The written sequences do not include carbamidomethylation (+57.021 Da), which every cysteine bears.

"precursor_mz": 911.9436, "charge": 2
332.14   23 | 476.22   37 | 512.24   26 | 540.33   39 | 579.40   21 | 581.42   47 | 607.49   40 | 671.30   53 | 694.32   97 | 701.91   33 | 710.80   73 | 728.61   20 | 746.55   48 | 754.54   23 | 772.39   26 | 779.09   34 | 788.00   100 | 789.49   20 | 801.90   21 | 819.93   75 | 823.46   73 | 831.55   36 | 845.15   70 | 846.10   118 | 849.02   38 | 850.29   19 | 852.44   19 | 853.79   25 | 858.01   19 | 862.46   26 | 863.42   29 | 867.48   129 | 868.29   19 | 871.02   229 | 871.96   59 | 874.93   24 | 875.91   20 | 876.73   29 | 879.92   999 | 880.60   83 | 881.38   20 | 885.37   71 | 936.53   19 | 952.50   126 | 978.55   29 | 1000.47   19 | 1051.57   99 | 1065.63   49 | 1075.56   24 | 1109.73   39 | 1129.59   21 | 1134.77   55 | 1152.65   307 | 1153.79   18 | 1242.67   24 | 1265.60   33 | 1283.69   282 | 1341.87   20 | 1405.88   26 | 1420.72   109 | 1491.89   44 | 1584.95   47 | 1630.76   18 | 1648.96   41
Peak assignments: [(581.42, "y4"), (694.32, "y5"), (823.46, "y6"), (952.50, "y7"), (1051.57, "y8"), (1152.65, "y9"), (1283.69, "y10"), (1420.72, "y11"), (710.80, "y11++"), (1491.89, "y12"), (746.55, "y12++"), (819.93, "y13++"), (332.14, "b3"), (540.33, "b5"), (671.30, "b6"), (772.39, "b7"), (1000.47, "b9"), (1129.59, "b10"), (1242.67, "b11"), (1265.60, "y10-H2O"), (701.91, "y11-H2O++"), (867.48, "y14-H2O++"), (1630.76, "b14-H2O"), (512.24, "a5"), (1153.79, "y9 13C")]
Rank 1: AIM[+15.9949]AHMTVEEIYKDR
ID confidence: 99%
Modifications: oxidation on M3
Chemical formula: C78H127N21O25S2
Theoretical neutral mass: 1821.8753 Da
Explained intensity: 41%
Bond coverage: 10 of 14
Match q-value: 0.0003
Measured neutral mass: 1821.873 Da
Order not fixed by the main ion series: A1-I2, Y12-R15

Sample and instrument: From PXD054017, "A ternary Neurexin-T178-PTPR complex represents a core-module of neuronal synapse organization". The study covers Mus musculus and Rattus norvegicus. Sample conditions: material: brain membrane fraction; treatment: affinity purification with anti-TAFA2; method: Orbitrap Elite, CID top10. Proteins were proteolysed with trypsin. Fragmentation | CID. Low-resolution MS/MS; allow 0.5 m/z on fragment masses.